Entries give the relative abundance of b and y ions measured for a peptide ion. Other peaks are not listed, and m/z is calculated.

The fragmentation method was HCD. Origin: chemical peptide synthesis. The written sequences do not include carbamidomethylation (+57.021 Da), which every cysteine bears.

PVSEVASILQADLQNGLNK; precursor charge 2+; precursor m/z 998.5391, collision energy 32
147.113 66 y1
197.128 402 b2
261.156 224 y2
284.160 355 b3
374.240 60 y3
413.203 999 b4
431.261 189 y4
512.271 408 b5
545.304 382 y5
583.309 308 b6
670.341 223 b7
673.363 212 y6
786.447 317 y7
901.474 298 y8
972.511 391 y9
1100.569 363 y10
1213.654 741 y11
1326.738 264 y12
1413.770 491 y13
1484.807 496 y14
1799.950 74 y17

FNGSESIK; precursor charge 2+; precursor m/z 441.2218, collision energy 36
147.113 999 y1
260.197 559 y2
262.119 276 b2
319.140 41 b3
347.229 894 y3
406.172 89 b4
476.271 279 y4
535.215 80 b5
563.304 192 y5
620.325 884 y6
734.368 575 y7

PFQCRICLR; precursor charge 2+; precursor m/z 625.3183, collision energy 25
175.119 999 y1
245.128 179 b2
373.187 214 b3
448.234 171 y3
503.258 139 y7^2
538.262 161 b8^2
561.318 175 y4
689.319 175 b5
1075.518 656 b8

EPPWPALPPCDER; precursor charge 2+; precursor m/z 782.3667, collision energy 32
175.119 46 y1
227.103 59 b2
304.162 153 y2
324.155 59 b3
387.166 60 y6^2
443.708 15 y7^2
510.235 42 b4
527.753 37 y9^2
620.793 13 y10^2
676.272 49 y5
717.845 146 y12^2
773.325 779 y6
791.409 29 b7
886.409 120 y7
957.446 118 y8
1054.499 999 y9
1240.578 50 y10
1337.631 191 y11

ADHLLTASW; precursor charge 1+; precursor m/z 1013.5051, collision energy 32
205.097 27 y1
292.129 29 y2
324.130 999 b3
437.214 772 b4
550.298 410 b5
651.346 160 b6
722.383 84 b7
809.415 71 b8

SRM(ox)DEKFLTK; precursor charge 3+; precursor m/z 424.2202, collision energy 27
147.113 266 y1
196.092 4 b3^2
244.140 30 b2
248.160 237 y2
253.605 14 b4^2
254.660 44 y4^2
318.126 14 b5^2
318.708 108 y5^2
361.245 174 y3
382.174 33 b6^2
383.229 651 y6^2
391.176 17 b3
455.708 160 b7^2
506.203 999 b4
508.313 500 y4
512.250 182 b8^2
514.260 13 y8^2
562.774 112 b9^2
635.245 258 b5
636.408 88 y5
763.340 77 b6
910.409 17 b7

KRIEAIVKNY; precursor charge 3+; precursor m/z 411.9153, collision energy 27
182.081 376 y1
262.147 85 y4^2
264.169 96 b4^2
285.203 38 b2
296.124 305 y2
299.687 147 b5^2
318.689 89 y5^2
356.229 174 b6^2
398.287 16 b3
405.763 65 b7^2
424.219 478 y3
469.811 170 b8^2
523.287 999 y4
526.832 292 b9^2
527.330 557 b4
598.367 483 b5
636.372 159 y5
707.409 102 y6
711.451 279 b6
810.520 387 b7
938.615 16 b8

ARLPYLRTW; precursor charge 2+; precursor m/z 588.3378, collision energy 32
205.097 205 y1
228.146 464 b2
306.145 261 y2
341.230 180 b3
357.719 8 b6^2
418.227 277 y6^2
435.769 542 b7^2
462.246 61 y3
474.769 73 y7^2
486.293 194 b8^2
552.819 55 y8^2
575.330 91 y4
601.346 278 b5
714.430 216 b6
738.393 138 y5
835.446 999 y6
948.530 523 y7

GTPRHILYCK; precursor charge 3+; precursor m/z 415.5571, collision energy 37
147.113 251 y1
159.076 160 b2
275.148 27 b5^2
307.143 999 y2
331.690 24 b6^2
412.230 271 b4
470.207 350 y3
543.797 80 y8^2
549.289 358 b5
583.291 236 y4
662.373 82 b6

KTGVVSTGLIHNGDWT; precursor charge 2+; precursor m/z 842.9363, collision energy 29
120.066 61 y1
230.150 143 b2
306.145 145 y2
386.240 234 b4
485.308 281 b5
547.322 180 b11^2
572.340 89 b6
592.236 108 y5
604.343 176 b12^2
632.854 102 b13^2
690.367 999 b14^2
729.295 679 y6
783.407 377 b15^2
956.578 355 b10
1012.485 156 y9
1093.636 274 b11
1113.532 194 y10
1200.564 404 y11
1299.633 341 y12
1379.728 131 b14
1455.723 146 y14
1556.770 152 y15

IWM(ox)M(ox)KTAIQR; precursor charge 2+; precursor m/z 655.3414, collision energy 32
175.119 362 y1
300.171 604 b2
303.178 241 y2
416.262 193 y3
432.242 90 y7^2
447.206 224 b3
487.299 366 y4
505.760 765 y8^2
588.346 999 y5
594.241 57 b4
598.799 961 y9^2
716.441 628 y6
823.384 46 b6
863.477 474 y7
1007.505 45 b8
1010.512 413 y8
1196.591 41 y9

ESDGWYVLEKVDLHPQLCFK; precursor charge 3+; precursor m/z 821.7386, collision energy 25
147.113 36 y1
217.082 39 b2
294.181 46 y2
389.130 52 b4
396.707 86 y6^2
454.212 56 y3
465.237 75 y7^2
521.779 667 y8^2
575.210 184 b5
579.292 70 y9^2
628.826 71 y10^2
692.874 205 y11^2
738.273 70 b6
757.395 200 y12^2
792.407 804 y6
813.937 530 y13^2
836.404 202 b14^2
837.341 50 b7
863.471 522 y14^2
929.466 76 y7
945.003 999 y15^2
950.425 39 b8
1038.043 104 y16^2
1042.550 59 y8
1066.553 119 y17^2
1079.468 30 b9
1085.517 57 b18^2
1124.067 170 y18^2
1159.052 35 b19^2
1167.583 49 y19^2
1421.658 200 b12
1534.742 74 b13